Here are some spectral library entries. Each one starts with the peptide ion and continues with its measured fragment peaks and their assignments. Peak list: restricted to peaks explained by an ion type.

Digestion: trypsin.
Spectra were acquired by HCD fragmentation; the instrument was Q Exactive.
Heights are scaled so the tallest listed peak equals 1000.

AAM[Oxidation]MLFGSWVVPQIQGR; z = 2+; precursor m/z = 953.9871
<mz>159.0914</mz><i>37</i> <immonium W>
<mz>175.1188</mz><i>73</i> <y1>
<mz>197.1282</mz><i>25</i> <internal VP>
<mz>219.0796</mz><i>48</i> <internal AM[Oxidation]>
<mz>226.1183</mz><i>101</i> <b3-CH4SO>
<mz>232.1402</mz><i>77</i> <y2>
<mz>242.1496</mz><i>26</i> <internal QI>
<mz>279.0827</mz><i>68</i> <internal M[Oxidation]M>
<mz>290.1165</mz><i>412</i> <b3>
<mz>339.2021</mz><i>45</i> <internal PQI>
<mz>350.1198</mz><i>52</i> <internal AM[Oxidation]M>
<mz>360.1983</mz><i>122</i> <y3>
<mz>392.1660</mz><i>89</i> <internal M[Oxidation]ML>
<mz>392.1966</mz><i>26</i> <internal MLF>
<mz>393.1636</mz><i>48</i> <a4>
<mz>421.1568</mz><i>141</i> <b4>
<mz>430.2084</mz><i>27</i> <internal GSWV>
<mz>463.2037</mz><i>37</i> <internal AM[Oxidation]ML>
<mz>467.2607</mz><i>27</i> <internal PQIQ>
<mz>470.2429</mz><i>69</i> <b5-CH4SO>
<mz>473.2830</mz><i>44</i> <y4>
<mz>506.2462</mz><i>91</i> <a5>
<mz>534.2408</mz><i>108</i> <b5>
<mz>617.3109</mz><i>58</i> <b6-CH4SO>
<mz>681.3088</mz><i>39</i> <b6>
<mz>681.3674</mz><i>97</i> <y6-NH3>
<mz>698.3932</mz><i>1000</i> <y6>
<mz>797.4612</mz><i>296</i> <y7>
<mz>896.5300</mz><i>251</i> <y8>
<mz>1082.6097</mz><i>186</i> <y9>
<mz>1169.6429</mz><i>123</i> <y10>
<mz>1226.6635</mz><i>429</i> <y11>
<mz>1373.7322</mz><i>415</i> <y12>
<mz>1374.7347</mz><i>446</i> <y12 iso1>
<mz>1486.8177</mz><i>83</i> <y13>
<mz>1487.8192</mz><i>92</i> <y13 iso1>
<mz>1617.8567</mz><i>42</i> <y14>
<mz>1618.8582</mz><i>57</i> <y14 iso1>
Match confidence: 99%

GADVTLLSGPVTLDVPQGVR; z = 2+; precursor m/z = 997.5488
<mz>169.1333</mz><i>79</i> <internal PV-CO>
<mz>175.1187</mz><i>155</i> <y1>
<mz>183.1127</mz><i>53</i> <internal VT-H2O>
<mz>187.1439</mz><i>87</i> <internal TL-CO>
<mz>197.1281</mz><i>99</i> <internal PV>
<mz>201.1230</mz><i>68</i> <internal VT>
<mz>215.1387</mz><i>144</i> <internal TL>
<mz>226.1180</mz><i>60</i> <internal PQ>
<mz>227.1753</mz><i>45</i> <internal LL>
<mz>244.0924</mz><i>253</i> <b3>
<mz>298.1394</mz><i>101</i> <internal DVT-H2O>
<mz>312.1552</mz><i>66</i> <internal DVP>
<mz>315.1654</mz><i>102</i> <a4>
<mz>316.1495</mz><i>73</i> <internal DVT>
<mz>328.2227</mz><i>45</i> <internal TLL>
<mz>331.2084</mz><i>68</i> <y3>
<mz>343.1605</mz><i>63</i> <b4>
<mz>416.2141</mz><i>52</i> <a5>
<mz>426.1976</mz><i>120</i> <b5-H2O>
<mz>440.2135</mz><i>159</i> <internal DVPQ>
<mz>444.2087</mz><i>163</i> <b5>
<mz>529.2980</mz><i>75</i> <a6>
<mz>539.2833</mz><i>279</i> <b6-H2O>
<mz>556.3195</mz><i>646</i> <y5>
<mz>557.2908</mz><i>116</i> <b6>
<mz>652.3680</mz><i>81</i> <b7-H2O>
<mz>655.3878</mz><i>804</i> <y6>
<mz>670.3809</mz><i>62</i> <b7>
<mz>739.3942</mz><i>48</i> <b8-H2O>
<mz>770.4141</mz><i>138</i> <y7>
<mz>883.4993</mz><i>96</i> <y8>
<mz>984.5472</mz><i>159</i> <y9>
<mz>1180.6682</mz><i>562</i> <y11>
<mz>1237.6891</mz><i>706</i> <y12>
<mz>1324.7211</mz><i>1000</i> <y13>
<mz>1437.8058</mz><i>353</i> <y14>
<mz>1438.8073</mz><i>460</i> <y14 iso1>
<mz>1550.8900</mz><i>102</i> <y15>
<mz>1551.8945</mz><i>137</i> <y15 iso1>
<mz>1651.9407</mz><i>75</i> <y16>
<mz>1652.9365</mz><i>108</i> <y16 iso1>
Match confidence: 99%

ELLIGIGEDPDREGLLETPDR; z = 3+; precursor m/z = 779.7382
<mz>171.1129</mz><i>33</i> <internal IG>
<mz>175.1189</mz><i>248</i> <y1>
<mz>199.1805</mz><i>135</i> <internal LL-CO>
<mz>215.1390</mz><i>547</i> <a2>
<mz>225.1232</mz><i>96</i> <b2-H2O>
<mz>227.1753</mz><i>64</i> <internal LL>
<mz>228.1342</mz><i>407</i> <internal GIG>
<mz>243.1339</mz><i>745</i> <b2>
<mz>282.1443</mz><i>35</i> <internal IGE-H2O>
<mz>284.1966</mz><i>71</i> <internal LIG>
<mz>300.1553</mz><i>75</i> <internal IGE>
<mz>338.2073</mz><i>147</i> <b3-H2O>
<mz>356.2178</mz><i>316</i> <b3>
<mz>370.1724</mz><i>91</i> <y3-NH3>
<mz>387.1984</mz><i>65</i> <y3>
<mz>413.2393</mz><i>79</i> <internal EGLL>
<mz>451.2913</mz><i>47</i> <b4-H2O>
<mz>488.2463</mz><i>200</i> <y4>
<mz>508.3131</mz><i>69</i> <b5-H2O>
<mz>526.3232</mz><i>55</i> <b5>
<mz>593.3151</mz><i>234</i> <y10²⁺>
<mz>617.2893</mz><i>59</i> <y5>
<mz>690.8445</mz><i>34</i> <y12-NH3²⁺>
<mz>699.3542</mz><i>975</i> <y12²⁺>
<mz>730.3716</mz><i>42</i> <y6>
<mz>756.8671</mz><i>82</i> <y13²⁺>
<mz>757.3691</mz><i>86</i> <y13²⁺ iso1>
<mz>821.3901</mz><i>55</i> <y14²⁺>
<mz>849.9003</mz><i>525</i> <y15²⁺>
<mz>900.4810</mz><i>45</i> <y8>
<mz>906.4418</mz><i>128</i> <y16²⁺>
<mz>906.9445</mz><i>158</i> <y16²⁺ iso1>
<mz>926.4422</mz><i>47</i> <y17-NH3²⁺>
<mz>934.9533</mz><i>1000</i> <y17²⁺>
<mz>991.4951</mz><i>419</i> <y18²⁺>
<mz>1029.5260</mz><i>32</i> <y9>
<mz>1048.0381</mz><i>181</i> <y19²⁺>
Match confidence: 99%

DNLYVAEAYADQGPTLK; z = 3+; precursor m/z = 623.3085
<mz>129.1023</mz><i>84</i> <y1-H2O>
<mz>130.0863</mz><i>51</i> <y1-NH3>
<mz>136.0757</mz><i>1000</i> <immonium Y>
<mz>143.1179</mz><i>48</i> <internal VA-CO>
<mz>147.1128</mz><i>99</i> <y1>
<mz>171.1128</mz><i>102</i> <internal VA>
<mz>187.0714</mz><i>41</i> <internal AD>
<mz>201.0870</mz><i>126</i> <internal AE>
<mz>202.0822</mz><i>85</i> <a2>
<mz>207.1129</mz><i>144</i> <internal AY-CO>
<mz>212.0667</mz><i>80</i> <b2-H2O>
<mz>213.0506</mz><i>94</i> <b2-NH3>
<mz>230.0771</mz><i>613</i> <b2>
<mz>235.1077</mz><i>91</i> <internal AY>
<mz>235.1440</mz><i>118</i> <internal YV-CO>
<mz>238.1188</mz><i>47</i> <internal GPT-H2O>
<mz>249.1596</mz><i>107</i> <y5-H2O²⁺>
<mz>256.1290</mz><i>45</i> <internal GPT>
<mz>260.1968</mz><i>73</i> <y2>
<mz>263.1389</mz><i>78</i> <internal YV>
<mz>272.1240</mz><i>101</i> <internal AEA>
<mz>277.1544</mz><i>85</i> <internal LY>
<mz>300.1560</mz><i>50</i> <internal VAE>
<mz>315.1668</mz><i>59</i> <a3>
<mz>334.1758</mz><i>41</i> <internal YVA>
<mz>343.1610</mz><i>312</i> <b3>
<mz>458.2975</mz><i>153</i> <y4>
<mz>489.1991</mz><i>43</i> <b4-NH3>
<mz>506.2257</mz><i>103</i> <b4>
<mz>515.3192</mz><i>360</i> <y5>
<mz>588.2662</mz><i>43</i> <b5-NH3>
<mz>605.2940</mz><i>81</i> <b5>
<mz>625.3660</mz><i>46</i> <y6-H2O>
<mz>626.3513</mz><i>162</i> <y6-NH3>
<mz>643.3773</mz><i>171</i> <y6>
<mz>676.3314</mz><i>42</i> <b6>
<mz>758.4039</mz><i>375</i> <y7>
<mz>805.3747</mz><i>44</i> <b7>
<mz>829.4421</mz><i>425</i> <y8>
<mz>992.5046</mz><i>194</i> <y9>
<mz>1063.5419</mz><i>122</i> <y10>
<mz>1192.5872</mz><i>47</i> <y11>
<mz>1263.6201</mz><i>79</i> <y12>
Match confidence: 99%

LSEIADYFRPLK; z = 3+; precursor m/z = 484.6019
<mz>102.0552</mz><i>258</i> <immonium E>
<mz>120.0809</mz><i>383</i> <immonium F>
<mz>129.1022</mz><i>356</i> <y1-H2O>
<mz>130.0862</mz><i>271</i> <y1-NH3>
<mz>136.0756</mz><i>353</i> <immonium Y>
<mz>147.1126</mz><i>411</i> <y1>
<mz>157.1334</mz><i>626</i> <internal IA-CO>
<mz>173.1283</mz><i>591</i> <a2>
<mz>183.1126</mz><i>139</i> <b2-H2O>
<mz>185.1283</mz><i>259</i> <internal IA>
<mz>187.0711</mz><i>84</i> <internal AD>
<mz>189.0868</mz><i>376</i> <internal SE-CO>
<mz>199.0712</mz><i>84</i> <internal SE-H2O>
<mz>201.1232</mz><i>335</i> <b2>
<mz>215.1388</mz><i>703</i> <internal EI-CO>
<mz>217.0816</mz><i>1000</i> <internal SE>
<mz>225.1230</mz><i>84</i> <internal EI-H2O>
<mz>243.1338</mz><i>138</i> <internal EI>
<mz>300.1551</mz><i>136</i> <internal IAD>
<mz>312.1551</mz><i>188</i> <b3-H2O>
<mz>330.1657</mz><i>264</i> <b3>
<mz>357.2492</mz><i>172</i> <y3>
<mz>412.2441</mz><i>204</i> <y6²⁺>
<mz>469.7584</mz><i>96</i> <y7²⁺>
<mz>505.2766</mz><i>231</i> <y8²⁺>
<mz>513.3500</mz><i>185</i> <y4>
<mz>561.8182</mz><i>185</i> <y9²⁺>
<mz>617.3340</mz><i>87</i> <y10-H2O²⁺>
<mz>626.3397</mz><i>69</i> <y10²⁺>
<mz>660.4182</mz><i>371</i> <y5>
<mz>669.8557</mz><i>140</i> <y11²⁺>
<mz>823.4813</mz><i>464</i> <y6>
<mz>938.5088</mz><i>557</i> <y7>
<mz>992.5260</mz><i>71</i> <y8-NH3>
<mz>1009.5453</mz><i>946</i> <y8>
<mz>1122.6271</mz><i>144</i> <y9>
Match confidence: 99%

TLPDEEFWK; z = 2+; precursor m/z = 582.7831
<mz>84.0448</mz><i>80</i> <immonium E-H2O>
<mz>84.0812</mz><i>132</i> <immonium K-NH3>
<mz>86.0969</mz><i>562</i> <immonium L/I>
<mz>88.0397</mz><i>38</i> <immonium D>
<mz>102.0552</mz><i>65</i> <immonium E>
<mz>120.0808</mz><i>124</i> <immonium F>
<mz>129.1022</mz><i>125</i> <y1-H2O>
<mz>130.0862</mz><i>85</i> <y1-NH3>
<mz>147.1126</mz><i>152</i> <y1>
<mz>159.0914</mz><i>72</i> <immonium W>
<mz>185.0919</mz><i>56</i> <internal PD-CO>
<mz>187.1439</mz><i>1000</i> <a2>
<mz>213.0867</mz><i>112</i> <internal PD>
<mz>215.1387</mz><i>121</i> <b2>
<mz>245.0765</mz><i>22</i> <internal DE>
<mz>259.0922</mz><i>21</i> <internal EE>
<mz>333.1914</mz><i>99</i> <y2>
<mz>334.1544</mz><i>22</i> <internal FW>
<mz>342.1287</mz><i>67</i> <internal PDE>
<mz>374.1183</mz><i>33</i> <internal DEE>
<mz>406.1603</mz><i>23</i> <internal EEF>
<mz>471.1710</mz><i>94</i> <internal PDEE>
<mz>475.7158</mz><i>245</i> <y7²⁺>
<mz>480.2596</mz><i>73</i> <y3>
<mz>521.1880</mz><i>18</i> <internal DEEF>
<mz>609.3032</mz><i>26</i> <y4>
<mz>618.2394</mz><i>87</i> <internal PDEEF>
<mz>738.3441</mz><i>80</i> <y5>
<mz>804.3193</mz><i>27</i> <internal PDEEFW>
<mz>853.3708</mz><i>135</i> <y6>
<mz>950.4241</mz><i>187</i> <y7>
Match confidence: 99%